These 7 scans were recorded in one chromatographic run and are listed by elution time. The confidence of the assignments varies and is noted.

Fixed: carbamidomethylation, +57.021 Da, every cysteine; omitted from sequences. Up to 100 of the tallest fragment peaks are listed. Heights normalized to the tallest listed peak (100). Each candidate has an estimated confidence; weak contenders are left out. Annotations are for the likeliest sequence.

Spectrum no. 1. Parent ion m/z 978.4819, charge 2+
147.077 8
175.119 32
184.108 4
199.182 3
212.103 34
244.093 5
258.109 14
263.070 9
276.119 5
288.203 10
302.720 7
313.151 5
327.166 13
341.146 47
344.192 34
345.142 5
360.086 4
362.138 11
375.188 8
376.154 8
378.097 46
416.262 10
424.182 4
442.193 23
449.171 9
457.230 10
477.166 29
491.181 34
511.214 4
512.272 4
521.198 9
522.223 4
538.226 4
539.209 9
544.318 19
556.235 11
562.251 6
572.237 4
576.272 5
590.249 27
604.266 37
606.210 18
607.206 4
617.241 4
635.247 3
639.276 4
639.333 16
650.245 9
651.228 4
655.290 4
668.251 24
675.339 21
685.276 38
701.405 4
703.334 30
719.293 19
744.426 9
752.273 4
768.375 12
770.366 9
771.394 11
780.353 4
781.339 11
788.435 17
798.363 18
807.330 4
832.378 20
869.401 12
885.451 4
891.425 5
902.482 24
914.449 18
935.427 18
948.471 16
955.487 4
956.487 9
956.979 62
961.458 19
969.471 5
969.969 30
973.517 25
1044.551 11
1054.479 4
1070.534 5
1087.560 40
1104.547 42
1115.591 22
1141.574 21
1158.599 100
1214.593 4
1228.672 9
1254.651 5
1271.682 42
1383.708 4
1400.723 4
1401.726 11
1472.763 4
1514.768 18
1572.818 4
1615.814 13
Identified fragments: y1 +R (175.119), y2 +I (288.203), y3 +Q (416.262), y4 +Q (544.318), y5 +R[+0.9840] (701.405), y6 +S (788.435), y7 +N (902.482), y8 +A (973.517), y9 +N (1087.560), y10 +A (1158.599), y11 +I (1271.682), y12 +E (1400.723), y13 +N (1514.768), y14 +T (1615.814), b2 +PN (212.103), b3 +E (341.146), b4 +T (442.193), b5 +N (556.235), b6 +E (685.276), b7 +I (798.363), b8 +A (869.401), b10 +NA (1054.479), b16^2 (891.425), y7-17 (885.451), y8-17 (956.487), y9-17 (1070.534), y10-17 (1141.574), y11-17 (1254.651), y12-17 (1383.708), b4-18 (424.182), b5-18 (538.226), b5-17 (539.209), b6-17 (668.251), b7-18 (780.353), b7-17 (781.339), a2 (184.108), a3 (313.151), a7 (770.366), prec-18^2 (969.471), prec-17^2 (969.969), internal-NE (244.093), internal-NET (345.142)
Rank 1: PNETNEIANANSR[+0.9840]QQIR
Estimated confidence: 0.99

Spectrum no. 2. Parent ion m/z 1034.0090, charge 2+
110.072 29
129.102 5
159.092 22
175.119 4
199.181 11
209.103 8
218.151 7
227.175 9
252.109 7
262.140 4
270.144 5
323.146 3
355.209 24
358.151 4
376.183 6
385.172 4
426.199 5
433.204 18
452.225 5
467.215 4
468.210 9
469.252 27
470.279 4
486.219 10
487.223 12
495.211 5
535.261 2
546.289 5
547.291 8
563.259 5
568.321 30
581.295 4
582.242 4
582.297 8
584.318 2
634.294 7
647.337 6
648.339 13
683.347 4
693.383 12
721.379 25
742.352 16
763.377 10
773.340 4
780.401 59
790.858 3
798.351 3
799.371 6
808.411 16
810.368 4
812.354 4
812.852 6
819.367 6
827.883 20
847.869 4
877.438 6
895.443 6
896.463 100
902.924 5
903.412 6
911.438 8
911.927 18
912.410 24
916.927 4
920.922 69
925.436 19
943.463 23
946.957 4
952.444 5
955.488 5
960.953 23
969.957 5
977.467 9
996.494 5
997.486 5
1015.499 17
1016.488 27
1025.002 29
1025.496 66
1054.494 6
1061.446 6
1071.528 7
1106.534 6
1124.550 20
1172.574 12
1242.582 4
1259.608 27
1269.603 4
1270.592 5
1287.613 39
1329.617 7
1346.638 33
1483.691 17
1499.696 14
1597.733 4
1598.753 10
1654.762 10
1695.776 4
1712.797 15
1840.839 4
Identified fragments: y2 +AK (218.151), y3 +H (355.209), y4 +N (469.252), y5 +V (568.321), y6 +D (683.347), y7 +P (780.401), y8 +Y (943.463), y9 +Q (1071.528), y10 +T (1172.574), y11 +S (1259.608), y12 +S (1346.638), y13 +H (1483.691), y13^2 (742.352), y14 +N (1597.733), y14^2 (799.371), y15 +G (1654.762), y15^2 (827.883), y16 +W (1840.839), y16^2 (920.922), y17^2 +I (977.467), b2 +II (227.175), b4 +WG (470.279), b5 +N (584.318), b6 +H (721.379), b7 +S (808.411), b8 +S (895.443), b9 +T (996.494), b10 +Q (1124.550), b11 +Y (1287.613), b13 +PD (1499.696), b14 +V (1598.753), b15 +N (1712.797), b16^2 +H (925.436), b17^2 +A (960.953), y1-18 (129.102), y4-17 (452.225), y7-17 (763.377), y9-17 (1054.494), y11-17 (1242.582), y12-17 (1329.617), y14-17^2 (790.858), y15-17^2 (819.367), y16-18^2 (911.927), y16-17^2 (912.410), b8-18 (877.438), b10-18 (1106.534), b11-18 (1269.603), b11-17 (1270.592), b15-17 (1695.776), b16-17^2 (916.927), b17-17^2 (952.444), a2 (199.181), a6 (693.383), prec-18^2 (1025.002), prec-17^2 (1025.496), internal-HA (209.103), internal-NH (252.109), internal-NHA (323.146), internal-WGN (358.151), internal-PDVN (426.199), internal-WGNH (495.211), internal-PDVNH (563.259), internal-PDVNHA (634.294), imm(H) (110.072), imm(W) (159.092)
Rank 1: IIWGNHSSTQYPDVNHAK
Estimated confidence: 0.99

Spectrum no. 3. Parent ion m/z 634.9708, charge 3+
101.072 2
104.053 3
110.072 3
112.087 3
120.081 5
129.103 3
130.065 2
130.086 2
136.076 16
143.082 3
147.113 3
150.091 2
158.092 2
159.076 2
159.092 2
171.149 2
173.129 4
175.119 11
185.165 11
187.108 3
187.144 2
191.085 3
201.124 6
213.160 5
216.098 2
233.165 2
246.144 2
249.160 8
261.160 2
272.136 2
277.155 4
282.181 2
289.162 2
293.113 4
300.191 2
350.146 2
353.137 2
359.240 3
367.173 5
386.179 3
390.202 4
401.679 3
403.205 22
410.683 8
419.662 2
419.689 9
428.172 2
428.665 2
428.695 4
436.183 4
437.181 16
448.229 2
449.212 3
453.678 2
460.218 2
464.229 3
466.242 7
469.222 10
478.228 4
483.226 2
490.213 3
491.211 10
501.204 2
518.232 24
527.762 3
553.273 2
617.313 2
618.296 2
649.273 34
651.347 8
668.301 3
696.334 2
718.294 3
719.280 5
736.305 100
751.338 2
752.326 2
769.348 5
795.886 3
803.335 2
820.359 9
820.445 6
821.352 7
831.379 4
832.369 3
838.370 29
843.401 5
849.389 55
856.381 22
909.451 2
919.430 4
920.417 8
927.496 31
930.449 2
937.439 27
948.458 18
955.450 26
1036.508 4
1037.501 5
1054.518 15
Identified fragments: y1 +R (175.119), y2 +N (289.162), y3 +N (403.205), y4 +D (518.232), y5 +M (649.273), y6 +S (736.305), y7 +L (849.389), y8 +V (948.458), b2 +QS (216.098), b4 +HI (466.242), b5 +S (553.273), b6 +D (668.301), b7 +T (769.348), b8 +S (856.381), b8^2 (428.695), b9 +V (955.450), b9^2 (478.228), b10 +V (1054.518), b10^2 (527.762), y1-17 (158.092), y2-17 (272.136), y3-17 (386.179), y4-17 (501.204), y6-18 (718.294), y6-17 (719.280), y7-18 (831.379), y7-17 (832.369), y8-18 (930.449), b4-18 (448.229), b4-17 (449.212), b7-18 (751.338), b7-17 (752.326), b8-18 (838.370), b8-18^2 (419.689), b9-18 (937.439), b9-18^2 (469.222), b10-18 (1036.508), b10-17 (1037.501), a1 (101.072), internal-IS-28 (173.129), internal-VL-28 (185.165), internal-SV (187.108), internal-IS (201.124), internal-VL (213.160), internal-VLS-18 (282.181), internal-VLS (300.191), imm(M) (104.053), imm(H) (110.072), imm(R-17) (112.087)
Rank 1: QSHISDTSVVLSMDNNR
Estimated confidence: 0.99

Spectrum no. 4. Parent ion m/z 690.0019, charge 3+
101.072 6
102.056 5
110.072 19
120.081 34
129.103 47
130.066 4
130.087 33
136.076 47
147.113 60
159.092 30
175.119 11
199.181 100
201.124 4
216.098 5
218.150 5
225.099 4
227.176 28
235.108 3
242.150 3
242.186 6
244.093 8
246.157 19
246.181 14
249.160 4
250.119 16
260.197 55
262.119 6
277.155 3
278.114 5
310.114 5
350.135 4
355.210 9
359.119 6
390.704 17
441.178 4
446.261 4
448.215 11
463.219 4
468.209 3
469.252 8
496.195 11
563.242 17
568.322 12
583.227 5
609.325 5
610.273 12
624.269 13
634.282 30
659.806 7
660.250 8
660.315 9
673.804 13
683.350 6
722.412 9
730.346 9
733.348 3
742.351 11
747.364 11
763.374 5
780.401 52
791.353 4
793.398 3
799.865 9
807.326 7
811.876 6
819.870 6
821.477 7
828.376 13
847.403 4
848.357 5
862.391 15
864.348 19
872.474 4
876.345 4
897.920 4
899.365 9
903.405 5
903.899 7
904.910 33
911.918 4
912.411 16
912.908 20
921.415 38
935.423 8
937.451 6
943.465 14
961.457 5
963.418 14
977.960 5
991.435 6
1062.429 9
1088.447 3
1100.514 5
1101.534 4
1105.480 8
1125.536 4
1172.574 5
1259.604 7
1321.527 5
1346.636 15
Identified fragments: y1 +K (147.113), y2 +A (218.150), y3 +H (355.210), y4 +N (469.252), y5 +V (568.322), y6 +D (683.350), y7 +P (780.401), y7^2 (390.704), y8 +Y (943.465), y10 +TQ (1172.574), y11 +S (1259.604), y12 +S (1346.636), y13^2 +H (742.351), y14^2 +N[+0.9840] (799.865), y15^2 +G (828.376), y16^2 +W (921.415), y17^2 +I (977.960), b2 +II (227.176), b10 (1125.536), y1-18 (129.103), y1-17 (130.087), y2-17 (201.124), y7-17 (763.374), y13-18^2 (733.348), y14-17^2 (791.353), y15-17^2 (819.870), y16-18^2 (912.411), y16-17^2 (912.908), a2 (199.181), internal-HS (225.099), internal-GN[+0.9840]H (310.114), internal-WGN[+0.9840]H (496.195), imm(Q) (101.072), imm(H) (110.072), imm(Y) (136.076), imm(W) (159.092)
Rank 1: IIWGN[+0.9840]HSSTQYPDVNHAK
Estimated confidence: 0.99

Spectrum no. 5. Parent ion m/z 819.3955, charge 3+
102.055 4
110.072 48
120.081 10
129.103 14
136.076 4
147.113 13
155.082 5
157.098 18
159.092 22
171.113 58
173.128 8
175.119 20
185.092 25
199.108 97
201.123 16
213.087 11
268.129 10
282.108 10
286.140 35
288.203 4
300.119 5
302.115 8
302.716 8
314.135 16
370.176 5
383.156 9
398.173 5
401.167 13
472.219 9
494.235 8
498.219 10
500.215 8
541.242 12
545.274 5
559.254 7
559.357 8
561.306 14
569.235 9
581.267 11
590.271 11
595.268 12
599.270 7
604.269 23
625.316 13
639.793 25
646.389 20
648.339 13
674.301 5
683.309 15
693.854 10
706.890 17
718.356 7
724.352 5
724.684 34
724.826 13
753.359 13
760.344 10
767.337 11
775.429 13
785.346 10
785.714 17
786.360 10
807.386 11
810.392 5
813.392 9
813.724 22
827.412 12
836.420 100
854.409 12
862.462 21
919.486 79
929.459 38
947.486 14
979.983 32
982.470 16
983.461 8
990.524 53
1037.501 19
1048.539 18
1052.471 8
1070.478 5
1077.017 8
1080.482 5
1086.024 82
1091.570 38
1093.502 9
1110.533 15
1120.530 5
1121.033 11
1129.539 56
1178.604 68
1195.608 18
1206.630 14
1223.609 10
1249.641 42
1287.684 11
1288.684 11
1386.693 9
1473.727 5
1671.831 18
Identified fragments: y1 +R (175.119), y2 +L (288.203), y5 +SLA (559.357), y6 +S (646.389), y7 +E (775.429), y8 +S (862.462), y9 +G (919.486), y10 +A (990.524), y11 +T (1091.570), y12 +S (1178.604), y13 +A (1249.641), y14 +H (1386.693), y14^2 (693.854), y15 +S (1473.727), y17 +PT (1671.831), y17^2 (836.420), y18^2 +W (929.459), y19^2 +T (979.983), y20^2 +D (1037.501), y21^2 +P (1086.024), y21^3 (724.352), y22^2 +S (1129.539), y22^3 (753.359), y23^3 +P (785.714), b2 +TP (199.108), b3 +S (286.140), b5 +PD (498.219), b6 +T (599.270), b7 +W (785.346), b10 +PTS (1070.478), b11^2 +H (604.269), b12^2 +A (639.793), b13^2 +S (683.309), y17-18^2 (827.412), y21-18^2 (1077.017), y22-18^2 (1120.530), y22-17^2 (1121.033), b3-18 (268.129), b7-18 (767.337), b10-18 (1052.471), b11-18^2 (595.268), b13-18^2 (674.301), b14-18^2 (724.826), b15-18^2 (760.344), a2 (171.113), prec-18^3 (813.392), prec-17^3 (813.724), internal-PS-28 (157.098), internal-SL-28 (173.128), internal-PS (185.092), internal-SL (201.123), internal-PD (213.087), internal-SPD-18 (282.108), internal-SPD (300.119), internal-PDT (314.135), internal-SPDT (401.167), internal-WPTS (472.219), internal-PTSHA (494.235), internal-PDTW (500.215), internal-PTSHAS (581.267), imm(E) (102.055), imm(H) (110.072), imm(W) (159.092)
Rank 1: TPSPDTWPTSHASTAGSESSLALR
Estimated confidence: 0.99

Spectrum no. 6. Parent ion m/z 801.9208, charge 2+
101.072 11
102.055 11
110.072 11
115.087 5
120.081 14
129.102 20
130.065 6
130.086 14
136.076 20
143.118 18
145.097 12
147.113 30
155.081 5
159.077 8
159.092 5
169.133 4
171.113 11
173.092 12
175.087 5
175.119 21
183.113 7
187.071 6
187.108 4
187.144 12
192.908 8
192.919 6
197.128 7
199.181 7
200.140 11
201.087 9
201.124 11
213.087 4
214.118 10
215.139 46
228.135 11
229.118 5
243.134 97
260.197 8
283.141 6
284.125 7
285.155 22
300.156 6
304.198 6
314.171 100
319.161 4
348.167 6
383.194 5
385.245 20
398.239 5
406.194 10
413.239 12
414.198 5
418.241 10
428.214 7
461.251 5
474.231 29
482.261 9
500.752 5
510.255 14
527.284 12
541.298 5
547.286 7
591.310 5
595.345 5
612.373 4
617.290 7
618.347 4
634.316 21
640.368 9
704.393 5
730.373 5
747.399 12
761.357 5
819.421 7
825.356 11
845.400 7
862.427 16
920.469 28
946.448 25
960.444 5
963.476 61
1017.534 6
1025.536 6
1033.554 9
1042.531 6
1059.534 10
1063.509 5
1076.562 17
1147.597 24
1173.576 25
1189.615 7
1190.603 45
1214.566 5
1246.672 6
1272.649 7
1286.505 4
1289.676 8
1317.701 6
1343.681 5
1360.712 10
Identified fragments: y1 +K (147.113), y3 +N[+0.9840]R (418.241), y4 +E (547.286), y5 +S (634.316), y6 +L (747.399), y7 +D (862.427), y8 +T (963.476), y9 +I (1076.562), y10 +N (1190.603), y11 +V (1289.676), y12 +A (1360.712), b2 +LE (243.134), b3 +A (314.171), b4 +V (413.239), b5 +N (527.284), b6 +I (640.368), y1-18 (129.102), y1-17 (130.086), y5-17 (617.290), y6-17 (730.373), y7-17 (845.400), y8-17 (946.448), y9-17 (1059.534), y10-17 (1173.576), y11-17 (1272.649), y12-17 (1343.681), b5-17 (510.255), a2 (215.139), a4 (385.245), a6 (612.373), internal-AV-28 (143.118), internal-AV (171.113), internal-EA-28 (173.092), internal-LS-18 (183.113), internal-NI-28 (200.140), internal-EA (201.087), internal-LS (201.124), internal-VN (214.118), internal-NI (228.135), internal-DL (229.118), internal-AVN (285.155), internal-EAV (300.156), internal-AVNI (398.239), internal-EAVN (414.198), imm(E) (102.055)
Rank 1: LEAVNITDLSEN[+0.9840]RK
Estimated confidence: 0.99

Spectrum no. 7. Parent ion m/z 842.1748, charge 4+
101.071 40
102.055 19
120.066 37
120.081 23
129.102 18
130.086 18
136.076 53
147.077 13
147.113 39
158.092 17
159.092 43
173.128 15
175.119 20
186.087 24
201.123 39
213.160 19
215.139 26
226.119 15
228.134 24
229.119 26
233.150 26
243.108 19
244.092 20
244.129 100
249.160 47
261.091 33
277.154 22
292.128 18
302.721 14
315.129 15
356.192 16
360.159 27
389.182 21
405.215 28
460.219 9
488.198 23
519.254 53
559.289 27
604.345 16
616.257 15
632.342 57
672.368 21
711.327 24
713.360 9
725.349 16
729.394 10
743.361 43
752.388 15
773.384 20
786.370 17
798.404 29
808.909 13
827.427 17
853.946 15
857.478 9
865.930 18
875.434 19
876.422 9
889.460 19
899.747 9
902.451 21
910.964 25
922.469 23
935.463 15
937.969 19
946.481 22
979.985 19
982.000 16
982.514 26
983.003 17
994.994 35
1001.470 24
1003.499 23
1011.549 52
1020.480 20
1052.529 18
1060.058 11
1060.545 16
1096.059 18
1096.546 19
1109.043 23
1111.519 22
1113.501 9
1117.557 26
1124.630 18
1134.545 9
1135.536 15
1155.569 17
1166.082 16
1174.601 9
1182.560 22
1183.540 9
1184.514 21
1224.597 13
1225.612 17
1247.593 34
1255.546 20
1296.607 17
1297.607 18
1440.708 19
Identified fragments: y1 +T (120.066), y2 +L (233.150), y7 (729.394), y18^2 (910.964), y19^2 +A (946.481), y20^2 +N (1003.499), y21^2 +L (1060.058), y22^2 +D (1117.557), b2 +IY (277.154), b3 +Q (405.215), b4 +N (519.254), b5 +I (632.342), b7 +QD (875.434), b11 (1247.593), y1-18 (102.055), y2-18 (215.139), y7-18^2 (356.192), y18-17^2 (902.451), y19-17^2 (937.969), y20-17^2 (994.994), y22-17^2 (1109.043), b6-17 (743.361), b9-18 (1001.470), b22-18^2 (1182.560), a2 (249.160), a5 (604.345), internal-SGV-18 (226.119), internal-Q[+0.9840]GG (244.092), internal-SGV (244.129), imm(Q) (101.071), imm(Y) (136.076)
Rank 1: IYQNIQDGSLDLNAAESGVQHKPSAPQ[+0.9840]GGRLT
Estimated confidence: 0.65
Other possibilities: IYQNIQDGSLDLNAAESGVQ[+0.9840]HKPSAPQGGRLT [0.15]; IYQNIQDGSLDLNAAESGVQHKPSAPQGGR[+0.9840]LT [0.05]

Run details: The sample was obtained from Homo sapiens. Saliva proteomes were collected with cotton swabs from healthy donors at waking and after breakfast and tooth brushing. Single-run and basic reversed-phase fractionated measurements quantify human and bacterial proteins. The design supports comparing the waking state with the post-prandial state. Sample details: material: saliva; clinical group: healthy; fraction: 4. Peptide fragmentation: HCD.